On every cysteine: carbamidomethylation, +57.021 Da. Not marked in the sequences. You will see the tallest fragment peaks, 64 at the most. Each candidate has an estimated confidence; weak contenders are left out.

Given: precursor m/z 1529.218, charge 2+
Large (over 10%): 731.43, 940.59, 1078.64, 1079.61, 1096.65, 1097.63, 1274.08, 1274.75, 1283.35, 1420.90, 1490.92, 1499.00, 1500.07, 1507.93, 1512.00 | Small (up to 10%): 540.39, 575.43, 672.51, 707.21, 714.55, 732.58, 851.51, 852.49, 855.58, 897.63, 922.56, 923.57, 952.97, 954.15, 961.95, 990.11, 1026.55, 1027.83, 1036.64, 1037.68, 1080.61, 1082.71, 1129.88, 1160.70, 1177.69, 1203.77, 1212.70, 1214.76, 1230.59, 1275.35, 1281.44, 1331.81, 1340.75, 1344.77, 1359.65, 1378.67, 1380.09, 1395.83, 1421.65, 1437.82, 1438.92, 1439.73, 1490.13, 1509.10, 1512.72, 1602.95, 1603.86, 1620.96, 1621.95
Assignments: 575.43 -> y5, 731.43 -> y6, 1096.65 -> y9, 1340.75 -> y11, 1437.82 -> y12, 1082.71 -> y18^2, 1378.67 -> b12, 1507.93 -> b13, 1620.96 -> b14, 1078.64 -> y9-H2O, 1602.95 -> b14-H2O, 732.58 -> y6 isotope, 1097.63 -> y9 isotope, 1509.10 -> b13 isotope
Rank 1: YTNDLGTEIEEIEIPEDHLDRAEEAR - 90%
Calculated mass: 3056.4211 Da
Explained intensity: 24%
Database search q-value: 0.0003
Species: Staphylococcus aureus
Stretches of unproven order: Y1-E8, I9-I12, E16-D17, H18-D20, A22-R26

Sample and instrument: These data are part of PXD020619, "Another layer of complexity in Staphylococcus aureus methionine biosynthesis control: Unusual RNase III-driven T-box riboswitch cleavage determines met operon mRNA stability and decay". Species: Staphylococcus aureus subsp. aureus str. Newman. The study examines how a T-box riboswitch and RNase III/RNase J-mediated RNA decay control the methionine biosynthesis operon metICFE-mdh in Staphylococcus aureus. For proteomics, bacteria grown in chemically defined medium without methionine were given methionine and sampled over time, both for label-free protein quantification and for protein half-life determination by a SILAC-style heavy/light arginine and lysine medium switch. Experimental condition: strain: Newman; material: cells; medium: chemically defined medium without methionine; treatment: methionine addition after methionine deprivation; dose: 10 mM methionine. The protein sample was treated with trypsin for digestion. Fragment tolerance: 0.5 m/z.